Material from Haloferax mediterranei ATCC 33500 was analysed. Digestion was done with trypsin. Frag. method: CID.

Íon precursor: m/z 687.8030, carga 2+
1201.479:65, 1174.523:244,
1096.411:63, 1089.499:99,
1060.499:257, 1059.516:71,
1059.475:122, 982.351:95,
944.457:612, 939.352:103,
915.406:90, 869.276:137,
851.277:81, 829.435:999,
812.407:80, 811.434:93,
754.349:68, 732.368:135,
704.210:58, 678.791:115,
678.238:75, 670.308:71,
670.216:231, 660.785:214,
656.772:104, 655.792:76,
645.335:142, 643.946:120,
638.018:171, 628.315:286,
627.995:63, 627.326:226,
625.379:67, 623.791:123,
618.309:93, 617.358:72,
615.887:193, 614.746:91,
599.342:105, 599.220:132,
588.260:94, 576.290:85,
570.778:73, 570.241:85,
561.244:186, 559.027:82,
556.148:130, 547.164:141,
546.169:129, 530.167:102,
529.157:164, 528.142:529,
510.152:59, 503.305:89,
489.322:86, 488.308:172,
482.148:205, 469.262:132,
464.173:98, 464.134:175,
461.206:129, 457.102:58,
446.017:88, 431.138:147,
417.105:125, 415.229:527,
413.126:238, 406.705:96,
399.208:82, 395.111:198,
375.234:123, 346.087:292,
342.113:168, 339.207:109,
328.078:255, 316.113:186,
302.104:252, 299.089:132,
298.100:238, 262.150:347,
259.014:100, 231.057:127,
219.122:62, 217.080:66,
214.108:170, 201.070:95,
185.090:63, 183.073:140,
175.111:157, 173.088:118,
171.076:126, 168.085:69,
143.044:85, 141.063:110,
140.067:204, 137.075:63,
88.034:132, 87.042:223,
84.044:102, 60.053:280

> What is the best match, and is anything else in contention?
{"EADDDPDELLSR": "99%"}

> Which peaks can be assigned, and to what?
imm. E-H2O (84.044); a_2+ (173.088); b_2-H2O+ (183.073); y_2+ (262.150); b_3-H2O+ (298.100); b_3+ (316.113); int DDD (346.087); y_3+ (375.234); y_7-NH3++ (406.705); b_4-H2O+ (413.126); y_7++ (415.229); b_4+ (431.138); y_4+ (488.308); b_5+ (546.169); y_5-H2O+ (599.342); y_5+ (617.358); parent-H2O++ (678.791); y_7-H2O+ (811.434); y_7-NH3+ (812.407); y_7+ (829.435); b_8-H2O+ (869.276); y_8+ (944.457); b_9-H2O+ (982.351); y_9+ (1059.475); y_10+ (1174.523)